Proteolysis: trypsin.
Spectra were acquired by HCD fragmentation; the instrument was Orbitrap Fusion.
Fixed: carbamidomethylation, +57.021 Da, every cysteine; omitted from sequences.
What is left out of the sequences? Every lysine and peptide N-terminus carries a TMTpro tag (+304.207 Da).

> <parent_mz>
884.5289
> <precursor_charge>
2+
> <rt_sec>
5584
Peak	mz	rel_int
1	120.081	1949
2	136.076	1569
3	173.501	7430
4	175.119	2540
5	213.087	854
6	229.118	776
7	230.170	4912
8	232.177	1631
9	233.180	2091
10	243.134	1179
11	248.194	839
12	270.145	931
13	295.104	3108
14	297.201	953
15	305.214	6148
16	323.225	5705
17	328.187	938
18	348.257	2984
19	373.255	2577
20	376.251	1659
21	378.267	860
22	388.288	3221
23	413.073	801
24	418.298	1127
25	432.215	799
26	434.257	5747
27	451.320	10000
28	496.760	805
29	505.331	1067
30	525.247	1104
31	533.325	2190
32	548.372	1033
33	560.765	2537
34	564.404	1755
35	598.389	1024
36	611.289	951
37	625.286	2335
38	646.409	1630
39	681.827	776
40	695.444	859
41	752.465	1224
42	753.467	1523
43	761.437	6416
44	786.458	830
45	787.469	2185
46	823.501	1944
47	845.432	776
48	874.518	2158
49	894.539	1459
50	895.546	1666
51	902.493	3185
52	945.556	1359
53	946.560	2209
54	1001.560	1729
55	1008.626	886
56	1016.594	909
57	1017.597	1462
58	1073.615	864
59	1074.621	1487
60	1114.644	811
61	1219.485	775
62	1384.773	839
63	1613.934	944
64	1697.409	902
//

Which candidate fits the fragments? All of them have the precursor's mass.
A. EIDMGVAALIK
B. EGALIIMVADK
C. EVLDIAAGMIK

C. Matched b and y ions per candidate: 3 for A, 2 for B and 14 for C.

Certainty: 99%
Assignments: intact tag = 305.21, int(VLD) = 328.19, b1 = 434.26, y1 = 451.32, a2 = 505.33, b2 = 533.33, y2 = 564.40, b3 = 646.41, y3 = 695.44, y4 = 752.47, b4 = 761.44, y5 = 823.50, b5 = 874.52, y6 = 894.54, y6 iso1 = 895.55, b6 = 945.56, b7 = 1016.59, b8 = 1073.62